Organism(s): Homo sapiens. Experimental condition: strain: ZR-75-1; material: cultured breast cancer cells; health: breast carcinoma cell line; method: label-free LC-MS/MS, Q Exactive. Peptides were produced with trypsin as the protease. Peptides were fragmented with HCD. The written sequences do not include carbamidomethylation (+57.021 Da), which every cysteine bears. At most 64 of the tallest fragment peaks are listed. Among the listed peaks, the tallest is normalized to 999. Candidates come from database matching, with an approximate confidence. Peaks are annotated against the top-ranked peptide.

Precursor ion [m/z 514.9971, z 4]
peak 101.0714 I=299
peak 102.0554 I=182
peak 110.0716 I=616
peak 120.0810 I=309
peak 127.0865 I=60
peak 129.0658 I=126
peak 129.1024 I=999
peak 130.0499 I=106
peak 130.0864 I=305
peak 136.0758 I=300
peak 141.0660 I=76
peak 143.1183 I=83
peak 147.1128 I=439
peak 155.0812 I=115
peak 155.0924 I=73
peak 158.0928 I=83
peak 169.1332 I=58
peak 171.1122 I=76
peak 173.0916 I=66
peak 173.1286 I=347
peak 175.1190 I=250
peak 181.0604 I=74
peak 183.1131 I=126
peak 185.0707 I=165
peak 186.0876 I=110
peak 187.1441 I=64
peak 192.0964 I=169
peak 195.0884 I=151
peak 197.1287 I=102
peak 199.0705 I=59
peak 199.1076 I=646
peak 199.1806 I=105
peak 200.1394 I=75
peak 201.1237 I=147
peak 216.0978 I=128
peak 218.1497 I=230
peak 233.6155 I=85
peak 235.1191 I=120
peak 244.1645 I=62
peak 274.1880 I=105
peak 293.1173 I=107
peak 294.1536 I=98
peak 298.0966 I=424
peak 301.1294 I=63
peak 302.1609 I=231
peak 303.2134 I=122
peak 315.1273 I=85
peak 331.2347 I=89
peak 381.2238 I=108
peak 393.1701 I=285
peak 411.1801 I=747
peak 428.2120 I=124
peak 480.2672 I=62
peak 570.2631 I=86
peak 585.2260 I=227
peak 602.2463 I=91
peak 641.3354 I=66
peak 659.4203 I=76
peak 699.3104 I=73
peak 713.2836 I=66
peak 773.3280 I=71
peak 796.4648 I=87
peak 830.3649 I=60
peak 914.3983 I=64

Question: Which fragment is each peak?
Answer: 147.1128 is y1 +K, 218.1497 is y2 +A, 331.2347 is y3 +L, 796.4648 is y7, 480.2672 is y8^2 +Y, 585.2260 is b4, 293.1173 is b4^2, 713.2836 is b5 +Q, 129.1024 is y1-18, 130.0864 is y1-17, 200.1394 is y2-18, 201.1237 is y2-17, 315.1273 is NAE internal, 101.0714 is Q immonium, 102.0554 is E immonium, 110.0716 is H immonium, 136.0758 is Y immonium

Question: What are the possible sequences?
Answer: [+43.0058]-HCIMQANAEYHQSILAK
Estimated probability: 99%

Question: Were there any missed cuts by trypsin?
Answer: The peptide contains none.

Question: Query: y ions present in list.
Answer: y1, y2, y3, y7 and y8.

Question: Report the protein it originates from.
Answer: Programmed cell death 6-interacting protein (PDCD6IP, Q8WUM4), residues 249 to 265.